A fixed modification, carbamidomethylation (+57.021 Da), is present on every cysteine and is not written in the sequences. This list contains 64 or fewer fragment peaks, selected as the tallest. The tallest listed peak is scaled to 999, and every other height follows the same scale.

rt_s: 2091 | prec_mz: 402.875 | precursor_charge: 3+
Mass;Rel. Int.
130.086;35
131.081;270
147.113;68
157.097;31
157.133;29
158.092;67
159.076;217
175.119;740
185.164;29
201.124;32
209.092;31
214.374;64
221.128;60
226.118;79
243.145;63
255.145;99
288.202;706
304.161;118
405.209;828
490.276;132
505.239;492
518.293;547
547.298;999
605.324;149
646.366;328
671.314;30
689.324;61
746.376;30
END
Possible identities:
#1 NKFDPSLTQ[+0.9840]R | confident
Modifications: deamidation on Q9; Molecular formula: C52H83N15O18; Calculated mass: 1205.6041 Da; Bonds covered: 7 of 9; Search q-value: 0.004
Fragment matches: y1-17 at 158.092, y1 at 175.119, internal SL at 201.124, b2-17 at 226.118, b2 at 243.145, y2 at 304.161, y3 at 405.209, b4 at 505.239, y4 at 518.293, y5 at 605.324, b6-18 at 671.314, b6 at 689.324

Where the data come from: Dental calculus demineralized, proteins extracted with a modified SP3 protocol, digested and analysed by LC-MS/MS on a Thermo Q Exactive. Recorded for this sample: organism: Homo sapiens (ancient); material: dental calculus; extract: demineralized, SP3 protein extraction. Digested with trypsin. These spectra were measured on Q Exactive.